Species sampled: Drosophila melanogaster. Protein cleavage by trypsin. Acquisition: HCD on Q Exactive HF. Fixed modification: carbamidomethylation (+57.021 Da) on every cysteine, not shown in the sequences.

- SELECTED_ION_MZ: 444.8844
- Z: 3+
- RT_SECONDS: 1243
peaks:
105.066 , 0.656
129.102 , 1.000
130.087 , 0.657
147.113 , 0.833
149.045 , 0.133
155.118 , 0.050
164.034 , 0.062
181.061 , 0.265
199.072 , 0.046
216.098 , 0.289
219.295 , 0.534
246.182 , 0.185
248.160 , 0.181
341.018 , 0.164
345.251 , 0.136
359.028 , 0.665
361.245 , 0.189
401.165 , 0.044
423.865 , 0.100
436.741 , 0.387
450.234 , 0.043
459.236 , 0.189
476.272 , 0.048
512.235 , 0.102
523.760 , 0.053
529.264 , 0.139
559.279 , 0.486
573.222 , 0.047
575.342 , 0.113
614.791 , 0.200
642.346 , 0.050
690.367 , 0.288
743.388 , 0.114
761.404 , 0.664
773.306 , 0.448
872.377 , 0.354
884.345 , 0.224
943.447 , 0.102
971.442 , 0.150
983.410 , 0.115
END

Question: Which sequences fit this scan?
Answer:
- SQAEERDGDVVK (99%)

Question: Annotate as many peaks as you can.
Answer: 129.102 = y1-H2O | 130.087 = y1-NH3 | 147.113 = y1 | 199.072 = b2-NH3 | 216.098 = b2 | 246.182 = y2 | 345.251 = y3 | 450.234 = y8-H2O^2 | 459.236 = y8^2 | 523.760 = y9^2 | 559.279 = y10^2 | 614.791 = y11-NH3^2
Another precursor seems to contribute: KADVDLTK (2+), giving 248.160 = y2 | 361.245 = y3 | 476.272 = y4 | 529.264 = b5 | 575.342 = y5 | 642.346 = b6 | 690.367 = y6 | 761.404 = y7